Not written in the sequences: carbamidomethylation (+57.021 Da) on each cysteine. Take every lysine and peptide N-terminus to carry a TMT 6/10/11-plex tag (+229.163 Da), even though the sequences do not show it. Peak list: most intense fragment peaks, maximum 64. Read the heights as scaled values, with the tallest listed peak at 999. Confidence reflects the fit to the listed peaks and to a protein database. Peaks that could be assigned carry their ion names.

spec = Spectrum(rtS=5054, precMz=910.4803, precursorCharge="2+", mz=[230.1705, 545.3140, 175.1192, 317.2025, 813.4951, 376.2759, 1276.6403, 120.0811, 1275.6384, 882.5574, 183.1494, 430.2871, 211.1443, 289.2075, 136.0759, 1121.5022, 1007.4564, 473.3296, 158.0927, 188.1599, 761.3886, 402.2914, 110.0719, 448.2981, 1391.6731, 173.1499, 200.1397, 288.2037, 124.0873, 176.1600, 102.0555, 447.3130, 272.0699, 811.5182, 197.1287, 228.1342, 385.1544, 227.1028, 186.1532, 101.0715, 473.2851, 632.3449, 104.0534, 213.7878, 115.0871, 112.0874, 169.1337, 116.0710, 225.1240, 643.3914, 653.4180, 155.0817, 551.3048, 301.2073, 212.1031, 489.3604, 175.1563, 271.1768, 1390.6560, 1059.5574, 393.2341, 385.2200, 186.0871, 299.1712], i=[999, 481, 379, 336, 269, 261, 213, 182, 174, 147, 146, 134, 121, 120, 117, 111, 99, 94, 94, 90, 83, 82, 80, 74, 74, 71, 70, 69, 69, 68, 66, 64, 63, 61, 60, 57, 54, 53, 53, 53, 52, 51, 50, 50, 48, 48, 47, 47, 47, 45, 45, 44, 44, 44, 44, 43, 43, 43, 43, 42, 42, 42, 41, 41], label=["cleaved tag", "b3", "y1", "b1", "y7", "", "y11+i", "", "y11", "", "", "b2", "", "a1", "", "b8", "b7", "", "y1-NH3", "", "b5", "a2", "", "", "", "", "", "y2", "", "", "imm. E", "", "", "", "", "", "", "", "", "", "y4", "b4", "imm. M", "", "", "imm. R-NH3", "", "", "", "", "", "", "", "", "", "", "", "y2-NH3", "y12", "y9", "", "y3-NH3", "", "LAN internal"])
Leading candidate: SLN(deam)SEMDNILANLR
Confidence: near certain
Formula: C73[13C]4H131N20[15N]O27S | Monoisotopic mass: 1818.9349 Da | Protein: Trifunctional enzyme subunit alpha, mitochondrial (Hadha, Q8BMS1) | Species: Mus musculus | Observed mass: 1818.946 Da

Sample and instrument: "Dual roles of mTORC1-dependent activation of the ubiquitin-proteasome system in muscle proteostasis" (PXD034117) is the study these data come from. The sample was prepared from Mus musculus. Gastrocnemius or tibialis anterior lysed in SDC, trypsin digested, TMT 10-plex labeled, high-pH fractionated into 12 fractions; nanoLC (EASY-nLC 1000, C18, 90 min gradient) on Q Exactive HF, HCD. Recorded for this sample: material: skeletal muscle. Proteolysis: trypsin. Spectra from Q Exactive HF.